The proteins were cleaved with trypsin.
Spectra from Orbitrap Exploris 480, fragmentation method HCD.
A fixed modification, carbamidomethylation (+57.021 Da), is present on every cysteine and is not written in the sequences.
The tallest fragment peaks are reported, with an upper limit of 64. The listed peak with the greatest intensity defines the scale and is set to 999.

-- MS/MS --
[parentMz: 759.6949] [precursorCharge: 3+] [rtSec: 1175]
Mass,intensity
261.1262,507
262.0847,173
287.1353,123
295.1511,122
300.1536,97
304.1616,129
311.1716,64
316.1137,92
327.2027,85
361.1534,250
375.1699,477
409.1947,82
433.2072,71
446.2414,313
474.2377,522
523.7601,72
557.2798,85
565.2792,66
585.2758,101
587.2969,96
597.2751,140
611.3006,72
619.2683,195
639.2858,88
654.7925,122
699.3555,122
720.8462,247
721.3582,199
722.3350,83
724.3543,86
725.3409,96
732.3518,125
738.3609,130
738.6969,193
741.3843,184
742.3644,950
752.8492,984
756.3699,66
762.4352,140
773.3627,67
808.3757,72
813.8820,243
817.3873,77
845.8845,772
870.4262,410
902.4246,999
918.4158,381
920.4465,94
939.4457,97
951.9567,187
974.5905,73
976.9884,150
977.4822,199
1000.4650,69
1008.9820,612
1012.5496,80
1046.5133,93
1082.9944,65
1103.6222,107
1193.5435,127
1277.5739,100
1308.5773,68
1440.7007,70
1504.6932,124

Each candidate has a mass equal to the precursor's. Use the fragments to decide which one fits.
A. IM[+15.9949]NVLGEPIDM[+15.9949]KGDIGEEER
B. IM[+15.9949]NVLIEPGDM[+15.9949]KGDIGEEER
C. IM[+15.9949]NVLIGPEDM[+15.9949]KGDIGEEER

Result: A, IM[+15.9949]NVLGEPIDM[+15.9949]KGDIGEEER.

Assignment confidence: 0.99
Annotated peaks: 304.1616 y2, 433.2072 y3, 619.2683 y5, 732.3518 y6, 1504.6932 y13, 752.8492 y13++, 845.8845 y15++, 902.4246 y16++, 951.9567 y17++, 1008.9820 y18++, 261.1262 b2, 375.1699 b3, 474.2377 b4, 773.3627 b14++, 287.1353 y2-NH3, 1440.7007 y13-CH4SO, 720.8462 y13-CH4SO++, 808.3757 y14-H2O++, 813.8820 y15-CH4SO++, 870.4262 y16-CH4SO++, 1000.4650 y18-NH3++, 311.1716 b3-CH4SO, 446.2414 a4, 738.3609 parent-CH4SO+++, 262.0847 int(M[+15.9949]N), 300.1536 int(LGE), 316.1137 int(GEE), 327.2027 int(NVL), 361.1534 int(M[+15.9949]NV), 738.6969 parent-CH4SO+++ isotope